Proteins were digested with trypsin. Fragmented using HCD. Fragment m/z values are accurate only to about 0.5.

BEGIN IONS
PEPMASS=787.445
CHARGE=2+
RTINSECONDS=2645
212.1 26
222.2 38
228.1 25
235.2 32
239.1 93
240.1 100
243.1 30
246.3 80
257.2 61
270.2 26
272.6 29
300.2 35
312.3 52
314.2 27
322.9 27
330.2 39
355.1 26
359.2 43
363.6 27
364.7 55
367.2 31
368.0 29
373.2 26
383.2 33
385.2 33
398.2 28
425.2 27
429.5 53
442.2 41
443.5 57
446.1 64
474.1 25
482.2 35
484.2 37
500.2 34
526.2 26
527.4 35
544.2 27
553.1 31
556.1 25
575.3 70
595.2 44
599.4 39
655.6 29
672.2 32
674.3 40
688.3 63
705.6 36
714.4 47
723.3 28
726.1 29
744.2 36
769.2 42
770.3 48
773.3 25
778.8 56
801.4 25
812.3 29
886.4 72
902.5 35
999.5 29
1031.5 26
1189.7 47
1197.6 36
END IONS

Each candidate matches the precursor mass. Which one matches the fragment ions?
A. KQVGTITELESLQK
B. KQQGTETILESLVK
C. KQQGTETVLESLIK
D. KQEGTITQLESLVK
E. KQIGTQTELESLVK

Answer: B, KQQGTETILESLVK.

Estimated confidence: firm, 99%
Fragment matches:
y2: 246.3
y3: 359.2
y4: 446.1
y5: 575.3
y6: 688.3
y7: 801.4
y8: 902.5
y9: 1031.5
y11: 1189.7
y13++: 723.3
b2: 257.2
b3: 385.2
b4: 442.2
b6: 672.2
b7: 773.3
b8: 886.4
b9: 999.5
y2-H2O: 228.1
b2-H2O: 239.1
b3-H2O: 367.2
b4-NH3: 425.2
b5-NH3: 526.2